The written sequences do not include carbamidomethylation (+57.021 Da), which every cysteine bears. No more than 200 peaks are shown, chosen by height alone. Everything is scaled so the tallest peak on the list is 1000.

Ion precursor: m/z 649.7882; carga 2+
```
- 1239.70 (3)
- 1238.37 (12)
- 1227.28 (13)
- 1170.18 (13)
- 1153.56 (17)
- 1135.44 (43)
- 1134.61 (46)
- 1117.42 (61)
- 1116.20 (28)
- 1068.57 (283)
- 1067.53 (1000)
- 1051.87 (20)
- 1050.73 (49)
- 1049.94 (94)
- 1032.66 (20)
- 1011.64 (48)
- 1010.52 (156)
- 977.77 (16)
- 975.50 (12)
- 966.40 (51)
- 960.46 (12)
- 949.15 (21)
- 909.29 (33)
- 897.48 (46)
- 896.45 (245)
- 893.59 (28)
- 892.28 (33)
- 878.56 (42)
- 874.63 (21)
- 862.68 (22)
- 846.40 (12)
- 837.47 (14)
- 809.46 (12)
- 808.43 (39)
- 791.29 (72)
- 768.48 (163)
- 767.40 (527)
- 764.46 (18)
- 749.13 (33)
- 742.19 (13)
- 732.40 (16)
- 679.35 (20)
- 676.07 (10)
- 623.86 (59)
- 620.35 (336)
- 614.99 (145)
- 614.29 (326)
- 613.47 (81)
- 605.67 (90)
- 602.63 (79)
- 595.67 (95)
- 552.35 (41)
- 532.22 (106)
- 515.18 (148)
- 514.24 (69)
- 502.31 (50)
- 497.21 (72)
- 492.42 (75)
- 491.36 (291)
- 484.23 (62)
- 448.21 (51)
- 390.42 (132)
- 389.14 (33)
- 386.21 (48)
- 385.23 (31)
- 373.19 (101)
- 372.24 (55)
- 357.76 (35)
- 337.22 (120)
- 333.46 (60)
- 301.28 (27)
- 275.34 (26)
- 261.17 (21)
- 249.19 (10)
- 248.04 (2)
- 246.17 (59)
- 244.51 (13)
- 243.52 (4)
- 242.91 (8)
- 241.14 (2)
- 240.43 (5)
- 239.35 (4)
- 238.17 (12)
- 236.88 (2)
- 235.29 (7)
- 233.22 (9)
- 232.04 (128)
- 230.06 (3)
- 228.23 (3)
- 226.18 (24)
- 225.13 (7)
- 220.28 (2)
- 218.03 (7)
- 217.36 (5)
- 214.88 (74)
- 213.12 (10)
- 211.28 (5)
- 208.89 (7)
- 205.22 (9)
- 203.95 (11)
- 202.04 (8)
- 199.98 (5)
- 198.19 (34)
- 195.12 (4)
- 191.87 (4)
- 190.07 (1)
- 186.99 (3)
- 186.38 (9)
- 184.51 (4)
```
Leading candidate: ACGNEFETGSVK 99%
Mods: only the fixed ones | Chemical formula: C53H83N15O21S | Theoretical neutral mass: 1297.5609 Da | Precursor error: +0.8 ppm | Taxon: Bacillus subtilis | Peptide ends: one end was not made by the enzyme
Annotation:
- b2, 232.04
- y2, 246.17
- a3, 261.17
- y4-H2O, 372.24
- y4-NH3, 373.19
- b4-H2O, 385.23
- b4-NH3, 386.21
- y4, 390.42
- y5, 491.36
- y5 M+1, 492.42
- b5-H2O, 514.24
- b5-NH3, 515.18
- b5, 532.22
- y11++, 614.29
- y6, 620.35
- y7, 767.40
- y7 M+1, 768.48
- b7-NH3, 791.29
- b7, 808.43
- b7 M+1, 809.46
- b8-NH3, 892.28
- y8, 896.45
- y8 M+1, 897.48
- b8, 909.29
- b9, 966.40
- y9, 1010.52
- y9 M+1, 1011.64
- y10, 1067.53
- y10 M+1, 1068.57
- b11-H2O, 1134.61

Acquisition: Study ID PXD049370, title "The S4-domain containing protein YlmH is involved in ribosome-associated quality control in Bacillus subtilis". The sample was prepared from Bacillus subtilis subsp. subtilis str. 168. Cleaved with trypsin. Spectra were acquired on Q Exactive Plus. Fragments were measured at unit resolution, so match them within 0.5 m/z.